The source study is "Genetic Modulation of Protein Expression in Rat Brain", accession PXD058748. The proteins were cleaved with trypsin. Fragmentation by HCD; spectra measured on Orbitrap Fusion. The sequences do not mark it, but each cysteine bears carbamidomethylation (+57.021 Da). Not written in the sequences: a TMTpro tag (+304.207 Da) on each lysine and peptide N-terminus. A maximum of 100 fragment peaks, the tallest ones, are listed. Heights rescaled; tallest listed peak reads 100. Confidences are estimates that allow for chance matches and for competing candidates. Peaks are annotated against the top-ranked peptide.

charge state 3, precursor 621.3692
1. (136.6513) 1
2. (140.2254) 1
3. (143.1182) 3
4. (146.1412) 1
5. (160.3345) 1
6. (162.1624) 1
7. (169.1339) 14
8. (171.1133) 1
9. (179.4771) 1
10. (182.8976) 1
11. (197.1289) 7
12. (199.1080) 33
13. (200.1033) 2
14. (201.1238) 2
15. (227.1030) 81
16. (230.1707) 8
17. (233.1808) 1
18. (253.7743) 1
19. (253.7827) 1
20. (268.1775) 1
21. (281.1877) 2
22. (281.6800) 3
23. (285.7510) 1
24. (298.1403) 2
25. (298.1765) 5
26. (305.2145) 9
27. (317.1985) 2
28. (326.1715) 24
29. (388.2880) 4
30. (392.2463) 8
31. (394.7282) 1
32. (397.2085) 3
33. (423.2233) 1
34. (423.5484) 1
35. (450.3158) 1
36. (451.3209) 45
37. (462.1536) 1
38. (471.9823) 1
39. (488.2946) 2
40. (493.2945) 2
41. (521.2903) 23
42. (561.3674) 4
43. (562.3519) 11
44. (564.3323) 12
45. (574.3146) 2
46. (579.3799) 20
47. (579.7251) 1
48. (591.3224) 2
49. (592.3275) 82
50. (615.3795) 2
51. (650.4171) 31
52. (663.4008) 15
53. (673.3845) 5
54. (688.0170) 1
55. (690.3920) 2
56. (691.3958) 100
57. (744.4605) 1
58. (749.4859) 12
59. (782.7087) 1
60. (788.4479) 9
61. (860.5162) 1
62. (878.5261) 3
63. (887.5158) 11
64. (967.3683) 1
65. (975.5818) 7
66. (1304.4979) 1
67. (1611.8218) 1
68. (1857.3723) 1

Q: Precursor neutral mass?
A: 1861.086 Da = 3 × (m/z − 1.00728).

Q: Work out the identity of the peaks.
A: 143.12 = internal-AV-CO, 169.13 = internal-VP-CO, 171.11 = internal-AV, 197.13 = internal-VP, 199.11 = internal-PE-CO, 200.10 = internal-AQ, 227.10 = internal-PE, 281.68 = y2-NH3^2, 305.21 = whole tag, 317.20 = y3-NH3^2, 326.17 = internal-VPE, 392.25 = b1, 397.21 = internal-EAVP, 423.22 = internal-PVPE, 451.32 = y1, 488.29 = y6^2, 493.29 = a2, 521.29 = b2, 561.37 = y2-H2O, 562.35 = y2-NH3, 564.33 = a3, 574.31 = b3-H2O, 579.38 = y2, 592.33 = b3, 650.42 = y3, 663.40 = a4, 673.38 = b4-H2O, 691.40 = b4, 749.49 = y4, 788.45 = b5, 860.52 = y5-H2O, 878.53 = y5, 887.52 = b6, 975.58 = y6

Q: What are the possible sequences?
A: SEAVPVPEVAQK
ID confidence: 99%

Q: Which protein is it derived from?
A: Neurabin-1 (Ppp1r9a, O35867), residues 274 to 285.

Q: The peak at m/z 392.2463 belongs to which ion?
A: The m/z 392.2463 peak is b1, meaning the first residue (S), charge 1+.

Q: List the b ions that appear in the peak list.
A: b1, b2, b3, b4, b5 and b6.

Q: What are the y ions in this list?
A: y1, y2, y3, y4, y5 and y6.